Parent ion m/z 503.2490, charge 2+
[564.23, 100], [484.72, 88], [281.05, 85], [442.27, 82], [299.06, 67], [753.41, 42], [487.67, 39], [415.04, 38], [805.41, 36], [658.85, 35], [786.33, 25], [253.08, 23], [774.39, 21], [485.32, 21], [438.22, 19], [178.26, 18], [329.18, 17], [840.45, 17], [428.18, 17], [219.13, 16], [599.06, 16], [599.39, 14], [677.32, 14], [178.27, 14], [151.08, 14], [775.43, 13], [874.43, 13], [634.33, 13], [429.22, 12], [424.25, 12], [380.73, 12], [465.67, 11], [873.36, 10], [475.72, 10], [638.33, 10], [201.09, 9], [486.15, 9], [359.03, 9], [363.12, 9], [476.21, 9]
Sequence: AEKIPDVSM(+15.99) (confident)
Modified residues: oxidation on M9 | Theoretical neutral mass: 1004.4848 Da | Explained intensity: 34% | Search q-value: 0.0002 | Protein match: Dual specificity testis-specific protein kinase 2 (TESK2, Q96S53) | Residues: 201-209 | Protein's organism: Homo sapiens | Order taken from the database: A1-E2, P5-V7
Annotation: 564.23 = y5, 442.27 = b4, 753.41 = b7, 805.41 = y7, 253.08 = y2, 329.18 = b3, 840.45 = b8, 677.32 = y6, 424.25 = b4-18, 201.09 = b2

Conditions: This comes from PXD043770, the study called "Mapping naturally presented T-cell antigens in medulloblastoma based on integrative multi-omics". The analysed material came from Homo sapiens. Experimental condition: material: brain tumor tissue; clinical group: medulloblastoma; extract: HLA class I immunoprecipitation (W6/32). The peptides were measured without protease digestion. The measurements used Orbitrap Fusion Lumos as the mass spectrometer and CID for fragmentation.